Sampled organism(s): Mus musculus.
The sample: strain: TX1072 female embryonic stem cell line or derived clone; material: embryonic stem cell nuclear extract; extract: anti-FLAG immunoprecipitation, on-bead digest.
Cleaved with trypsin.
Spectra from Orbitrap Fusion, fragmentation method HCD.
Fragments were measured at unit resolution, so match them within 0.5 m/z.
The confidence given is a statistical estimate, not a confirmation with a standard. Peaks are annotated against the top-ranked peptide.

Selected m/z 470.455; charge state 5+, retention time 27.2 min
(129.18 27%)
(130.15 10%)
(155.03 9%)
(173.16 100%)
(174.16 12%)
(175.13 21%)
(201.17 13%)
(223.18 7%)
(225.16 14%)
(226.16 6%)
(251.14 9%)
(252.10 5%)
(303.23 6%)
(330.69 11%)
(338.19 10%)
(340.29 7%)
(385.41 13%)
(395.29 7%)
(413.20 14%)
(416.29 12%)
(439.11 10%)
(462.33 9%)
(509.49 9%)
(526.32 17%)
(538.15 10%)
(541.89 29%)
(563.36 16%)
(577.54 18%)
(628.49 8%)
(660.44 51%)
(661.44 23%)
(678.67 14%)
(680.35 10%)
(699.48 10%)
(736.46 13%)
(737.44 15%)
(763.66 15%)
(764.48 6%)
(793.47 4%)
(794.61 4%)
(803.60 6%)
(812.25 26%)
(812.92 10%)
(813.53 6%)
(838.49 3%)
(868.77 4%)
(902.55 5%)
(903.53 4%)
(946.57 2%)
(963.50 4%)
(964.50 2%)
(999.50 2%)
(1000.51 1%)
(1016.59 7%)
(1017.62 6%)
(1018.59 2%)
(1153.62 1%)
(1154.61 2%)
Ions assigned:
a2 173.16
y1 175.13
b2 201.17
y2 303.23
y5²⁺ 330.69
y3 416.29
y14³⁺ 541.89
y4 563.36
y9²⁺ 577.54
y5 660.44
y5 M+1 661.44
y11²⁺ 678.67
y13²⁺ 763.66
y14²⁺ 812.25
y15²⁺ 868.77
y7 902.55
y7 M+1 903.53
y8 1016.59
y9 1153.62
Top hit: SLSTSHLPGLTTHNNKPFIQR
Confidence in the match: high
Molecular formula: C103H166N32O31; Calculated mass: 2347.2397 Da; Intensity explained: 54%; Bond coverage: 13 of 20; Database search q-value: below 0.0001; Source protein: Protein Shroom4 (Shroom4, Q1W617); Position in protein: 776-796; Residues whose order the peaks leave open: S1-L2, S3-H6, G9-L10, N15-K16